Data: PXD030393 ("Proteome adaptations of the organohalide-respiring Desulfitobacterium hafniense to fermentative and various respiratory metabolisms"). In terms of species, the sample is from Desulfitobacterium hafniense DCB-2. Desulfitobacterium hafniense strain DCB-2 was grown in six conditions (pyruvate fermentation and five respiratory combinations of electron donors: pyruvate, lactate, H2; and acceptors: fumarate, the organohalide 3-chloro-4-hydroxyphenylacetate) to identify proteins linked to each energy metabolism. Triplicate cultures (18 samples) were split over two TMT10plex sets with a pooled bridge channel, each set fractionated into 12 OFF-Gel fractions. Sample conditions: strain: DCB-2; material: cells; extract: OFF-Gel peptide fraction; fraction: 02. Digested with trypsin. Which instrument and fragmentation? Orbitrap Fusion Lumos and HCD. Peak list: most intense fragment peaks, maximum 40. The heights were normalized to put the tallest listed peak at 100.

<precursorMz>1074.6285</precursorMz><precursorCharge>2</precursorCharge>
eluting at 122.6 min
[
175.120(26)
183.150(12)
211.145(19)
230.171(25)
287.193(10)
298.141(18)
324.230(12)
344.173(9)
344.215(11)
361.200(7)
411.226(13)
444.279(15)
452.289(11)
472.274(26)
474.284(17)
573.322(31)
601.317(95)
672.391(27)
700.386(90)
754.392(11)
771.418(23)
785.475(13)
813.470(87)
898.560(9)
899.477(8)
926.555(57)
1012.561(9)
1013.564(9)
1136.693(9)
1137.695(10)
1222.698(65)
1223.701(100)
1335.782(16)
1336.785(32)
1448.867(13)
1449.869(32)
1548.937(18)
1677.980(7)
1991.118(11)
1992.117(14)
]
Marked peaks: 175.120 y1; 361.200 y2; 474.284 y3; 771.418 y6; 899.477 y7; 1012.561 y8; 1222.698 y10; 1335.782 y11; 1448.867 y12; 287.193 b1; 344.215 b2; 472.274 b3; 601.317 b4; 700.386 b5; 813.470 b6; 926.555 b7; 1136.693 b9; 344.173 y2-NH3; 754.392 y6-NH3; 444.279 a3; 573.322 a4; 672.391 a5; 785.475 a6; 898.560 a7; 183.150 int LP-CO; 211.145 int LP; 298.141 int PAE; 324.230 int LLP; 411.226 int PAEL; 452.289 int PIIQ; 230.171 intact tag; 1013.564 y8 13C; 1137.695 b9 13C
Proposed peptides:
1) [TMT6plex]-GGQEVLLPIIQPAELWR (high)
PTMs: a TMT 6/10/11-plex tag on the N-terminus
Chemical formula: C97[13C]4H163N24[15N]O26
Share of listed intensity explained: 79%
Protein: Proline--tRNA ligase (proS, B8FR28)
Location: 65-81
Taxon: Desulfitobacterium hafniense
Stretches of unproven order: P8-I9, P12-E14